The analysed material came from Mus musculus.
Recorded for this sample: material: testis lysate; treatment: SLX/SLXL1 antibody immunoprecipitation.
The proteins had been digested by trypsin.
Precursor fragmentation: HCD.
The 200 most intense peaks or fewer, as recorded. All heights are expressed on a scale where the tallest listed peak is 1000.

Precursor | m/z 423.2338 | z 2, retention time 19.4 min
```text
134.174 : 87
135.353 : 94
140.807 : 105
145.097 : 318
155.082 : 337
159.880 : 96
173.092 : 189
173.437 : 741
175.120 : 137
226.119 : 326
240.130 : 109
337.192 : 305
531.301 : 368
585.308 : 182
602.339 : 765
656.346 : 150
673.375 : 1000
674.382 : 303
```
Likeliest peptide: ATAANNKR
Reliability: 99%
Other contenders: nothing close
Formula: C33H60N14O12
Calculated monoisotopic mass: 844.4515 Da
Precursor mass error: +1.8 ppm
Intensity explained: 78%
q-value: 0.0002
Protein's organism: Mus musculus
Neutral mass: 844.453 Da
Order not fixed by the main ion series: A1-T2, N5-K7
Peaks accounted for:
a2 145.097
b2-18 155.082
b2 173.092
y1 175.120
b3-18 226.119
y6^2+ 337.192
y4 531.301
y5-17 585.308
y5 602.339
y6-17 656.346
y6 673.375
y6 M+1 674.382